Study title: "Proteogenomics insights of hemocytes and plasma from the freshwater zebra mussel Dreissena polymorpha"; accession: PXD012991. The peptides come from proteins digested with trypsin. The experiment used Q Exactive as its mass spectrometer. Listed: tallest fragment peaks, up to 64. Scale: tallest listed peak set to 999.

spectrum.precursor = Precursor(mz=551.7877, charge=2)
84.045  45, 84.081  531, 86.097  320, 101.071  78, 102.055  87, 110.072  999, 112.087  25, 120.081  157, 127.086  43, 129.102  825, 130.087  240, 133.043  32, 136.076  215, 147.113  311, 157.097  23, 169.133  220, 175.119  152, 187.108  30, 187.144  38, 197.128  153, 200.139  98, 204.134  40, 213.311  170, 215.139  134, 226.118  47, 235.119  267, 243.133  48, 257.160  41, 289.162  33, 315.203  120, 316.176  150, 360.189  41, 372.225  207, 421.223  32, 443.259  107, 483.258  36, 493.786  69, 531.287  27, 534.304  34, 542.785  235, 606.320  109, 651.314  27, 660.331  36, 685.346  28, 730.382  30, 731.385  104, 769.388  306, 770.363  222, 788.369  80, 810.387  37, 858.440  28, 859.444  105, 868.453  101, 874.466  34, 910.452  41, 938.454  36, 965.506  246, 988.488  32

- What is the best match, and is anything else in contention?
  - HPVYYAGPAK: very strong

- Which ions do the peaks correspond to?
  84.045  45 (?), 84.081  531 (imm K-NH3), 86.097  320 (?), 101.071  78 (?), 102.055  87 (?), 110.072  999 (imm H), 112.087  25 (?), 120.081  157 (?), 127.086  43 (?), 129.102  825 (y1-H2O+), 130.087  240 (y1-NH3+), 133.043  32 (?), 136.076  215 (imm Y), 147.113  311 (y1+), 157.097  23 (?), 169.133  220 (int PV-CO), 175.119  152 (?), 187.108  30 (?), 187.144  38 (?), 197.128  153 (int PV), 200.139  98 (y2-H2O+), 204.134  40 (?), 213.311  170 (?), 215.139  134 (?), 226.118  47 (int AGP), 235.119  267 (b2+), 243.133  48 (?), 257.160  41 (?), 289.162  33 (?), 315.203  120 (y3+), 316.176  150 (b3-H2O+), 360.189  41 (int PVY), 372.225  207 (y4+), 421.223  32 (?), 443.259  107 (y5+), 483.258  36 (y9++), 493.786  69 (?), 531.287  27 (?), 534.304  34 (?), 542.785  235 (parent-H2O++), 606.320  109 (y6+), 651.314  27 (int PVYYAG), 660.331  36 (?), 685.346  28 (?), 730.382  30 (?), 731.385  104 (?), 769.388  306 (y7+), 770.363  222 (b7-H2O+), 788.369  80 (b7+), 810.387  37 (?), 858.440  28 (?), 859.444  105 (?), 868.453  101 (y8+), 874.466  34 (?), 910.452  41 (?), 938.454  36 (b9-H2O+), 965.506  246 (y9+), 988.488  32 (?)

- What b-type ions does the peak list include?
  b2 and b7.

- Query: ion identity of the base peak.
  What appears at m/z 110.072 is imm H, namely the immonium ion of histidine.